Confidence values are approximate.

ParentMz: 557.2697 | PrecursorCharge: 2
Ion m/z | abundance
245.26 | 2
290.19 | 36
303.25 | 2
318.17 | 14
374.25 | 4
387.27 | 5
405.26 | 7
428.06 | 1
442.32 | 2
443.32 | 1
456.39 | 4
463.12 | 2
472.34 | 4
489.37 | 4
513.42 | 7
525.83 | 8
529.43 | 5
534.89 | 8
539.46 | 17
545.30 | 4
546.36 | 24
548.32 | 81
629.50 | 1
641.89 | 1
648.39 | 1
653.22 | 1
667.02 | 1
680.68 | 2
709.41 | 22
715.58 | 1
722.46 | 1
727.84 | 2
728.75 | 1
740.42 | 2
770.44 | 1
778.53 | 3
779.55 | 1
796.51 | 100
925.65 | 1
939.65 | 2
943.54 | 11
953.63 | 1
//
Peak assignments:
mz,ion
303.25,y2
374.25,y3
489.37,y4
546.36,y5
709.41,y6
796.51,y7
943.54,y8
318.17,b2
405.26,b3
740.42,b6
939.65,b8
529.43,y5-NH3
778.53,y7-H2O
387.27,b3-H2O
290.19,a2
548.32,p-H2O^2
779.55,y7-H2O isotope
Peptide call: [Carbamidomethyl]-LFSYGDAQR (prob. 0.80)

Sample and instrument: This sample is of Staphylococcus aureus subsp. aureus str. Newman origin. Experimental condition: strain: Newman; material: cells; medium: chemically defined medium without methionine; treatment: methionine addition after methionine deprivation; dose: 10 mM methionine. The digest was prepared with trypsin. The fragment scans are low resolution (about ±0.5 m/z).